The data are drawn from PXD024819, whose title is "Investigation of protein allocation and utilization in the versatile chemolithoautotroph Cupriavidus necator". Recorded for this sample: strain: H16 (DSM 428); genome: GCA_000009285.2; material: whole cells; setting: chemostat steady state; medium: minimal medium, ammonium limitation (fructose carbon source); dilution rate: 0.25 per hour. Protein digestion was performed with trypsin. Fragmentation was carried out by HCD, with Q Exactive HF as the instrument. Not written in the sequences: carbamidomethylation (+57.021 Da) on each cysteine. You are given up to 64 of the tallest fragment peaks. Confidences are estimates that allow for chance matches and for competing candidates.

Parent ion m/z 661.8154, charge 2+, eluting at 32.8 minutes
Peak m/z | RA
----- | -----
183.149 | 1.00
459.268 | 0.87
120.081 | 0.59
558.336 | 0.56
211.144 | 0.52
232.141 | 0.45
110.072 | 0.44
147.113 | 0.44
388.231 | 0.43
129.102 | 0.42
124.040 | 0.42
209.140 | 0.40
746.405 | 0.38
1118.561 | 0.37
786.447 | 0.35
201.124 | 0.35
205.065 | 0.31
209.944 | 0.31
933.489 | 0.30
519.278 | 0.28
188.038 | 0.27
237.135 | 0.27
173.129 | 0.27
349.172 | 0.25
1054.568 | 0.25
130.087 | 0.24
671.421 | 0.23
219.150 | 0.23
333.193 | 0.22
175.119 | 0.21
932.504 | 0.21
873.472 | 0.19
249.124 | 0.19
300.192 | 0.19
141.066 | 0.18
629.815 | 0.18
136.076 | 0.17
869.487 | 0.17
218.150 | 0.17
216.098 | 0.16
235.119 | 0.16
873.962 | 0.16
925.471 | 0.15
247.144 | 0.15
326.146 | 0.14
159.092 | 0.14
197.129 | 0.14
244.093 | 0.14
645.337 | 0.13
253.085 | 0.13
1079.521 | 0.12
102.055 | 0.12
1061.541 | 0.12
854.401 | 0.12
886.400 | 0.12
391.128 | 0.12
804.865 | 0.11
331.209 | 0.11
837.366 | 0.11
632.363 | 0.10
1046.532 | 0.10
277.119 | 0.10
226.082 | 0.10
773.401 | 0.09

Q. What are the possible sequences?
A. GM(+15.99)GGAM(+15.99)DLVAGVGR (99%)

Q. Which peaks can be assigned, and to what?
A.
y5 459.27
y6 558.34
y2 232.14
y4 388.23
y12 1118.56
y8 786.45
b2 205.07
y9 933.49
y12-CH4SO 1054.57
y7 671.42
y1 175.12
b2-CH4SO 141.07
precursor-CH4SO 2+ 629.82
y9-CH4SO 869.49
b5-CH4SO 326.15
y11 1061.54
internal GAM(+15.99)D 391.13
y3 331.21

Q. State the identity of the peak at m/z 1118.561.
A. Ion y12 is the peak at m/z 1118.561: the last 12 residues (GGAMDLVAGVGR), charge 1+.

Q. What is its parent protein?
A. CoA transferase subunit B (H16_A1332, Q0KBZ9), residues 125 to 138.